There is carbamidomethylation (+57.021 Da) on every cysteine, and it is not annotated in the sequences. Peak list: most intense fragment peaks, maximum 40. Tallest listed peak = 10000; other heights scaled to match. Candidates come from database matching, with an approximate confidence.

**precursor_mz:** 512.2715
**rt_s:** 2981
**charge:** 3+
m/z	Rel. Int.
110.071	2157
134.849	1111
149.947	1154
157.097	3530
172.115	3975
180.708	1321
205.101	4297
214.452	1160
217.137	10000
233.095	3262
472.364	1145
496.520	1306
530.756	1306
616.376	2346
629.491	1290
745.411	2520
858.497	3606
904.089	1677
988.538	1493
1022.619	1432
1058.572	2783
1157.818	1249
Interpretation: MITMAELEEAIKR 0.90
PTMs: none | Molecular formula: C65H115N17O21S2 | Theoretical neutral mass: 1533.7895 Da | Precursor mass error: +2.1 ppm | Matched intensity: 39% | Cleavages seen: 4 of 12 | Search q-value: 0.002 | Protein match: ATP-dependent zinc metalloprotease FtsH (ftsH, E6MGL6) | Protein positions: 381-393 | Protein's organism: Pseudoramibacter alactolyticus | Order not fixed by the main ion series: M1-M4, A5-E6, E9-R13
Peak assignments: y5 = 616.376 | y6 = 745.411 | y7 = 858.497 | y9 = 1058.572 | a2 = 217.137

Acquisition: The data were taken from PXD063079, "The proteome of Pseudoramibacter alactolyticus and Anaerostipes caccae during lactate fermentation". Species in the dataset: Anaerostipes caccae and Pseudoramibacter alactolyticus. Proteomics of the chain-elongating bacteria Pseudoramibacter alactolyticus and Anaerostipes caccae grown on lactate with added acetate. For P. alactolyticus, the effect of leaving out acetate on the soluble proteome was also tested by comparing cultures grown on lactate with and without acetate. Conditions of this sample: material: cells; time: mid-exponential phase. The proteins were cleaved with trypsin. Spectra from Q Exactive, fragmentation method HCD.